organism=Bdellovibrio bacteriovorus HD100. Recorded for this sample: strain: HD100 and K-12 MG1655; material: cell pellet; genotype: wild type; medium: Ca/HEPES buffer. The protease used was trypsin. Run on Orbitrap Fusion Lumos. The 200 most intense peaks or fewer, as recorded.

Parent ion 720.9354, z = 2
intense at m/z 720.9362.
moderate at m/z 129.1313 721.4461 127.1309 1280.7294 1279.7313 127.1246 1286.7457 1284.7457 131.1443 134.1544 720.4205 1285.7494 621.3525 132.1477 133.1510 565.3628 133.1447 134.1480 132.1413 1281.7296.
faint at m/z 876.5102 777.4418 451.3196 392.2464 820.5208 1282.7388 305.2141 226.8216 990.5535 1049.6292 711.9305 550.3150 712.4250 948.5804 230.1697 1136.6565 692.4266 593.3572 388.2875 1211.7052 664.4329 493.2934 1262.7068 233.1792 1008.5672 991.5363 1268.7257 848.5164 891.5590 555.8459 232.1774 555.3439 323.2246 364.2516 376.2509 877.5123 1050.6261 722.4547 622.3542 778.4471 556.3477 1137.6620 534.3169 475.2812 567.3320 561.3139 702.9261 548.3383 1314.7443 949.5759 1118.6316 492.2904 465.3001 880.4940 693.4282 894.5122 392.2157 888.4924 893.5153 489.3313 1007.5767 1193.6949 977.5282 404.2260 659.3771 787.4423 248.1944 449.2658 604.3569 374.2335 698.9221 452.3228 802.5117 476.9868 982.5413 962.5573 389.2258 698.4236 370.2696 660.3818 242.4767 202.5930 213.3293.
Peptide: [TMTpro]-STGAVGVNK[TMTpro]
Estimated probability: 99%
Runners-up: none in contention
Mods: a TMTpro tag on the N-terminus and a TMTpro tag on K9; Molecular formula: C50[13C]14H111N13[15N]4O19; Monoisotopic mass: 1439.8593 Da; Precursor mass error: -2.1 ppm; Explained intensity: 64%; Backbone bonds with an ion: 7 of 8; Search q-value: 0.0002; Protein's organism: Bdellovibrio bacteriovorus
Peak annotations:
127.12 → reporter ion
127.13 → reporter ion
129.13 → reporter ion
131.14 → reporter ion
132.14 → reporter ion
132.15 → reporter ion
133.14 → reporter ion
133.15 → reporter ion
134.15 → reporter ion
134.15 → reporter ion
305.21 → intact tag
364.25 → a1+
392.25 → b1+
451.32 → y1+
452.32 → y1+ M+1
465.30 → a2+
475.28 → b2-H2O+
493.29 → b2+
548.34 → y2-NH3+
550.32 → b3+
565.36 → y2+
593.36 → a4+
621.35 → b4+
622.35 → b4+ M+1
664.43 → y3+
711.93 → p-H2O++
720.94 → p++
777.44 → b6+
778.45 → b6+ M+1
820.52 → y5+
848.52 → a7+
876.51 → b7+
877.51 → b7+ M+1
891.56 → y6+
948.58 → y7+
949.58 → y7+ M+1
962.56 → a8+
990.55 → b8+
1049.63 → y8+
1050.63 → y8+ M+1